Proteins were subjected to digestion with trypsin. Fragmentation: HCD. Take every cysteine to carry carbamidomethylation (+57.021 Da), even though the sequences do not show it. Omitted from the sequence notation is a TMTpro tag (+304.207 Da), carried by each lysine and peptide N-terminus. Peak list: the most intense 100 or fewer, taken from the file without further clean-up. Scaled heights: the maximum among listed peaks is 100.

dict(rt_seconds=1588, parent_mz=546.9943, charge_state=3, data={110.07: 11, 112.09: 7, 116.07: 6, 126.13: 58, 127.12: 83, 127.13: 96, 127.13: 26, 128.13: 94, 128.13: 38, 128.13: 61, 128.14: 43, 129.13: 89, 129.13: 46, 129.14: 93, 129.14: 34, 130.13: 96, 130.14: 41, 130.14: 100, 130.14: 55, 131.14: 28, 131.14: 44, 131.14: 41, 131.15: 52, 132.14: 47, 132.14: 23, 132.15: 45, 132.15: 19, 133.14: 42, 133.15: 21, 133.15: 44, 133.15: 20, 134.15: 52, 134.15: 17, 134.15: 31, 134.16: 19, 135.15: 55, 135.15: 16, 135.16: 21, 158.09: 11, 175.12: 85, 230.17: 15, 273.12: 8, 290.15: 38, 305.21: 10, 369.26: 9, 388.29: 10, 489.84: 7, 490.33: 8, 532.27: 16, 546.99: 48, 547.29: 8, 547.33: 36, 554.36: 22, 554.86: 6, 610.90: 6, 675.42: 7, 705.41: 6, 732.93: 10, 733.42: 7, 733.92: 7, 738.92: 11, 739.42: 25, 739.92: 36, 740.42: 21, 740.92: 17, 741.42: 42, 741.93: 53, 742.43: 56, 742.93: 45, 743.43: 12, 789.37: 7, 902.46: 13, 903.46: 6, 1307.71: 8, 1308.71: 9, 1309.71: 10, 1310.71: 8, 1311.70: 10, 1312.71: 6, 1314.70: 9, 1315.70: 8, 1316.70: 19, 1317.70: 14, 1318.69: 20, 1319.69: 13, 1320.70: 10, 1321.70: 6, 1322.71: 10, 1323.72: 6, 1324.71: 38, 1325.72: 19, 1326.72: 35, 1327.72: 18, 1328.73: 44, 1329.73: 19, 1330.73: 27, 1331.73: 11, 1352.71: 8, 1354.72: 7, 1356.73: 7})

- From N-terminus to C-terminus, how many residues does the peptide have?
  Residue count: 8.

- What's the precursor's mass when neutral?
  Neutral mass: 1637.961 Da; formula: (m/z − 1.00728) × 3.

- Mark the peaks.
  112.09 [imm(R-17)] | 126.13 [reporter ion] | 127.12 [reporter ion] | 127.13 [reporter ion] | 127.13 [reporter ion] | 128.13 [reporter ion] | 128.13 [reporter ion] | 128.13 [reporter ion] | 128.14 [reporter ion] | 129.13 [reporter ion] | 129.13 [reporter ion] | 129.14 [reporter ion] | 129.14 [reporter ion] | 130.13 [reporter ion] | 130.14 [reporter ion] | 130.14 [reporter ion] | 130.14 [reporter ion] | 131.14 [reporter ion] | 131.14 [reporter ion] | 131.14 [reporter ion] | 131.15 [reporter ion] | 132.14 [reporter ion] | 132.14 [reporter ion] | 132.15 [reporter ion] | 132.15 [reporter ion] | 133.14 [reporter ion] | 133.15 [reporter ion] | 133.15 [reporter ion] | 133.15 [reporter ion] | 134.15 [reporter ion] | 134.15 [reporter ion] | 134.15 [reporter ion] | 134.16 [reporter ion] | 135.15 [reporter ion] | 135.15 [reporter ion] | 135.16 [reporter ion] | 158.09 [y1-17] | 175.12 [y1] | 273.12 [y2-17] | 290.15 [y2] | 305.21 [intact tag] | 369.26 [b1^2] | 489.84 [b3^2] | 490.33 [b3^2 13C] | 532.27 [y4] | 546.99 [precursor^3] | 547.33 [precursor^3 13C] | 554.36 [b4^2] | 554.86 [b4^2 13C] | 610.90 [b5^2] | 675.42 [b6^2] | 732.93 [b7^2] | 789.37 [y6] | 902.46 [y7] | 903.46 [y7 13C]

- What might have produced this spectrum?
  KLQEIEDR (prob. 99%)

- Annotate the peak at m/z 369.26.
  Assignment for m/z 369.26: b1^2, i.e. the first residue (K), charge 2+.

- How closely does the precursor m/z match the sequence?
  By calculation the m/z is 546.9939, which means an error of +0.8 ppm.

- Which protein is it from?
  Coiled-coil domain-containing protein 117 (CCDC117, Q8IWD4), residues 148 to 155.

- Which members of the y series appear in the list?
  y1, y2, y4, y6 and y7.